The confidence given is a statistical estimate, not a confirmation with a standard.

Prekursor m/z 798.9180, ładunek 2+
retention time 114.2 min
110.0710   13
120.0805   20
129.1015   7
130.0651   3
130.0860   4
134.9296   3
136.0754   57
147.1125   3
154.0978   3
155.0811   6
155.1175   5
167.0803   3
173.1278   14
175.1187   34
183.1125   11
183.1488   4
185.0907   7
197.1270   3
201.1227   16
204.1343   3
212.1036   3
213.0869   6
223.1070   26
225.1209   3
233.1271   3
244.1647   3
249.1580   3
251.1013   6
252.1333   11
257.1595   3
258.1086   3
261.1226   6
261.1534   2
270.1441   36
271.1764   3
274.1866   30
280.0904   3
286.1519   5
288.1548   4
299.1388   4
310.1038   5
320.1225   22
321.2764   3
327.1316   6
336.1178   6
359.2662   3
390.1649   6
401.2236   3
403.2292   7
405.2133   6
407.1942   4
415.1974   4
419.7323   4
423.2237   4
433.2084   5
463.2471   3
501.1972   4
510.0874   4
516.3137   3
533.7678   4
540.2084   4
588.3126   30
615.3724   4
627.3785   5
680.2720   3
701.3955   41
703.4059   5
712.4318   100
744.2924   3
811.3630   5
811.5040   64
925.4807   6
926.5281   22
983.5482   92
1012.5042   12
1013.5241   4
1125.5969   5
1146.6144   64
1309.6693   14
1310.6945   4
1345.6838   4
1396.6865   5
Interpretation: LSSYYGDVPVIEVR, confident, 99%
Molecular formula: C73H113N17O23 | Matched intensity: 64% | Cleavages seen: 11 of 13 | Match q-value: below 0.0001 | Source protein: Putative pre-mRNA-splicing factor ATP-dependent RNA helicase DHX32 (Dhx32, Q8BZS9) | Location: 225-238 | Taxon: Mus musculus | Neutral mass: 1595.821 Da
Matched peaks: 175.1187 is y1; 274.1866 is y2; 403.2292 is y3; 516.3137 is y4; 712.4318 is y6; 811.5040 is y7; 926.5281 is y8; 983.5482 is y9; 1146.6144 is y10; 1309.6693 is y11; 201.1227 is b2; 288.1548 is b3; 257.1595 is y2-NH3; 183.1125 is b2-H2O; 270.1441 is b3-H2O; 433.2084 is b4-H2O; 173.1278 is a2; 197.1270 is int(VP); 223.1070 is int(SY-CO); 251.1013 is int(SY); 299.1388 is int(YY-CO); 327.1316 is int(YY); 336.1178 is int(YGD); 501.1972 is int(SSYY); 136.0754 is imm Y

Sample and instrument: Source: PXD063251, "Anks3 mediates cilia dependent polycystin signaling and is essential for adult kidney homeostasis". The sample comes from Mus musculus. Conditions of this sample: strain: Pkd1 flox/flox; Pax8rtTA; TetOCre; material: primary kidney cell culture; extract: anti-Anks3 immunoprecipitate, 75 kDa gel band. Digestion: trypsin. For these measurements the instrument was Q Exactive Plus.